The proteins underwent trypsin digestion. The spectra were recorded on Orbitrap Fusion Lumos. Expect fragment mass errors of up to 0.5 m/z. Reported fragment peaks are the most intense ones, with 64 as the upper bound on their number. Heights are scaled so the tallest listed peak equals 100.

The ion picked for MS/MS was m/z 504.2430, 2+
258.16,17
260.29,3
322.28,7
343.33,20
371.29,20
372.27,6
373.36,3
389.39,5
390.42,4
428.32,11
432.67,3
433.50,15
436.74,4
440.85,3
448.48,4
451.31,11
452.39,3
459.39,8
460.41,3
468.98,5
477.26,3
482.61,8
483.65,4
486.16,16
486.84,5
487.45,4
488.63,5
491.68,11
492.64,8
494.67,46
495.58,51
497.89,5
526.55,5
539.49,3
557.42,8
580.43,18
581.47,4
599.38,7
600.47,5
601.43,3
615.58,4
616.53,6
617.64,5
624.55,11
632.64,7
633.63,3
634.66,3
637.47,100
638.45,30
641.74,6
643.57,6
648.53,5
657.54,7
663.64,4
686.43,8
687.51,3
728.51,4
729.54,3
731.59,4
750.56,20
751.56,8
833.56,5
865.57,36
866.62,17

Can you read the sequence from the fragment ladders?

The precursor, m/z 504.2430 with charge state 2+, has neutral mass 1006.471 Da.

Beginning at water plus a proton (19.018), read the y ions from the C-terminus:
y2 322.28: +303.26 = a gap (could be F + R, or M(+15.99) + R, in either order)
y3 451.31: +129.03 = E
y4 580.43: +129.12 = E
y5 637.47: +57.04 = G
y6 750.56: +113.09 = L/I
y7 865.57: +115.01 = D
The last y ion falls 141.91 short of MH+, which corresponds to a mass that would fit A + A

With a proton (1.007) as the starting point, the b ladder from the N-terminus reads:
b(n) 258.16: +257.15 = a gap (could be A + W, or E + K/Q, or R + T, in either order)
b(n) 371.29: +113.13 = L/I
b(n) 428.32: +57.03 = G
b(n) 557.42: +129.10 = E
b(n) 686.43: +129.01 = E
b(n) 833.56: +147.13 = F
(MH+ - H2O) less the final b ion: 155.91 = R

The steps fix (141.91 Da)DLGEEFR, where a mass stands for residues that they leave open. Each L may be isoleucine.

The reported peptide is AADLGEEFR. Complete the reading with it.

Gap 141.91 -> AA (142.074)
Whole peptide: calculated 1006.472 Da, measured 1006.471.

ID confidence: 0.99
Fragment annotation:
m/z 322.28: y2
m/z 451.31: y3
m/z 580.43: y4
m/z 637.47: y5
m/z 750.56: y6
m/z 865.57: y7
m/z 433.50: y7++
m/z 258.16: b3
m/z 371.29: b4
m/z 428.32: b5
m/z 557.42: b6
m/z 686.43: b7
m/z 833.56: b8
m/z 343.33: a4
m/z 495.58: precursor-H2O++
m/z 372.27: b4 isotope
m/z 452.39: y3 isotope
m/z 581.47: y4 isotope
m/z 638.45: y5 isotope
m/z 687.51: b7 isotope
m/z 751.56: y6 isotope
m/z 866.62: y7 isotope